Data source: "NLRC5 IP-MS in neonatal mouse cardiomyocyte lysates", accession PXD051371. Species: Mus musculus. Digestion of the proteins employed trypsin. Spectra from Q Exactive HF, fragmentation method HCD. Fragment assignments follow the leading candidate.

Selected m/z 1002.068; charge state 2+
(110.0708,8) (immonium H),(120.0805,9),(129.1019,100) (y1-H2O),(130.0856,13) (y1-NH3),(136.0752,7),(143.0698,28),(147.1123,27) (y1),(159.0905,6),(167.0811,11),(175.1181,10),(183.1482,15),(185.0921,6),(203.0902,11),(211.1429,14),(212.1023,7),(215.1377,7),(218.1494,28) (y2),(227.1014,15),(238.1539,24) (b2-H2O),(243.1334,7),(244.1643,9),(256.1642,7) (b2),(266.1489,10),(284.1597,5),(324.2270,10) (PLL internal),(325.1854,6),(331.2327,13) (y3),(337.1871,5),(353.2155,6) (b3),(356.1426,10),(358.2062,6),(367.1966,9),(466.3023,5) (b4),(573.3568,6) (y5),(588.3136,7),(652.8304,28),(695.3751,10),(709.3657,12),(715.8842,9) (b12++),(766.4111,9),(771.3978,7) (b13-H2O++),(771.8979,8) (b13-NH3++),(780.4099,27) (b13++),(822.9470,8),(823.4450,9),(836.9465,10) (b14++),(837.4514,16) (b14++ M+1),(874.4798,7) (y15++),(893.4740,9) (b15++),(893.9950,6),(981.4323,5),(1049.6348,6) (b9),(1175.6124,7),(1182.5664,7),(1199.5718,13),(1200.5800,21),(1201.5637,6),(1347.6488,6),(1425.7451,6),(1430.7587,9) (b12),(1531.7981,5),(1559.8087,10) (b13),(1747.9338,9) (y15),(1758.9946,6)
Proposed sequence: (+27.99)-VKPLLNSIRHEDELLAK (prob. 70%); or VK(+27.99)PLLNSIRHEDELLAK (prob. 15%)
Too few site-determining ions to place the modification firmly.
Protein match: Myosin-9 (Myh9, Q8VDD5); Organism: Mus musculus